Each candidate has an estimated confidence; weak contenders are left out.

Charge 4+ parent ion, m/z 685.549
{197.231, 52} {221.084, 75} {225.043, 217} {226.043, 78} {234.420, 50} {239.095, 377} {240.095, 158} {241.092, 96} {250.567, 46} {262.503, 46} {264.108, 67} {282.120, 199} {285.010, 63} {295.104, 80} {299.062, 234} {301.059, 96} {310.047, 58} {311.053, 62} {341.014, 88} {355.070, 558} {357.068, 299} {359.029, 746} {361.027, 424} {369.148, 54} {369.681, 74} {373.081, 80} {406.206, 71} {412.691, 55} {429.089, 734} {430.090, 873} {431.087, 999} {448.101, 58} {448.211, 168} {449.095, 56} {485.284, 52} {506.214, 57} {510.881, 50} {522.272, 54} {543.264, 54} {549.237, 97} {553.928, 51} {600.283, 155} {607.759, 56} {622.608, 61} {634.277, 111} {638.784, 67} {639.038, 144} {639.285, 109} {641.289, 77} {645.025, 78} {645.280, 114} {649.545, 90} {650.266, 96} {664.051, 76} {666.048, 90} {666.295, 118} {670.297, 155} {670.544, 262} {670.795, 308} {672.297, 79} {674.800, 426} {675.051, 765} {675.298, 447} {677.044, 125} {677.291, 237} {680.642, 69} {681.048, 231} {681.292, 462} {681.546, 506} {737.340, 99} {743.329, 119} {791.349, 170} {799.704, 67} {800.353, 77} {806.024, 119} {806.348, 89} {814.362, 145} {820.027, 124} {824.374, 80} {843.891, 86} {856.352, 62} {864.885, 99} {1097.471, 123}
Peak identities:
  264.108 b3-H2O
  282.120 b3
  369.148 b4
  406.206 y4
  412.691 y8(2+)
  448.211 y9(2+)
  506.214 b10(2+)
  543.264 y5
  549.237 y11(2+)
  600.283 y6
  622.608 y18(3+)
  639.285 b19(3+)
  650.266 b7
  681.048 precursor-H2O(4+)
  681.292 precursor-NH3(4+)
  681.546 precursor-NH3(4+) isotope
  737.340 y7
  743.329 b15(2+)
  814.362 y16(2+)
  820.027 y24(3+)
  824.374 y8
  856.352 b9-H2O
  864.885 y17(2+)
  1097.471 y11
Potential peptides:
* SGHSGSHHSHTTSQGR[Deamidated]SDASHGHSGSR | 75%
* SGHSGSHHSHTTSQ[Deamidated]GRSDASHGHSGSR | 10%
* something unlisted | 15%
The fragments leave the site open.
Source protein: Filaggrin (FLG, P20930) | Position in protein: 2485-2511

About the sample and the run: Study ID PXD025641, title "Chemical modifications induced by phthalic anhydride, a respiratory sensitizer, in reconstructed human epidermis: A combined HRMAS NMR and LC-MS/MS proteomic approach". The sample is from Homo sapiens. Conditions of this sample: material: reconstructed human epidermis. Digested with trypsin. Analysis was carried out on Q Exactive HF.